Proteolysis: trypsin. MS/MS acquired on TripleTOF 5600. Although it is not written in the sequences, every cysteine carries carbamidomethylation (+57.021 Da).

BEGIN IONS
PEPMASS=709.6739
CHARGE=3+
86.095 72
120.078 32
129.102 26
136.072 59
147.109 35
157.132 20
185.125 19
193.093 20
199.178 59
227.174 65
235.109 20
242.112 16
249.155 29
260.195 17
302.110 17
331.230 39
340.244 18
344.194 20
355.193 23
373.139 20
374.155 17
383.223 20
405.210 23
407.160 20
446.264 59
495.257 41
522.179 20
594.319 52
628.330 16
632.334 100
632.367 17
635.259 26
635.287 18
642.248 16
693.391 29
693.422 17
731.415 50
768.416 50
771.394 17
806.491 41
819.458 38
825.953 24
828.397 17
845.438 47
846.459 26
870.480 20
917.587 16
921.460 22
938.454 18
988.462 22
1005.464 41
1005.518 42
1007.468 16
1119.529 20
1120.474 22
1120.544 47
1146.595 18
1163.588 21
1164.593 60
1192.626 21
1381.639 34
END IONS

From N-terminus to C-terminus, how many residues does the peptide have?
It contains 18 residues.

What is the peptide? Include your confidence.
LLLAGYDDFNCNVWDALK 99%

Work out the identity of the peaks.
  86.095 immonium L/I
  120.078 immonium F
  129.102 y1-H2O
  199.178 a2
  227.174 b2
  260.195 y2
  331.230 y3
  405.210 internal LAGY
  446.264 y4
  632.334 y5
  731.415 y6
  845.438 y7
  988.462 y8-NH3
  1005.464 y8
  1007.468 y17^2+
  1119.529 y9
  1381.639 y11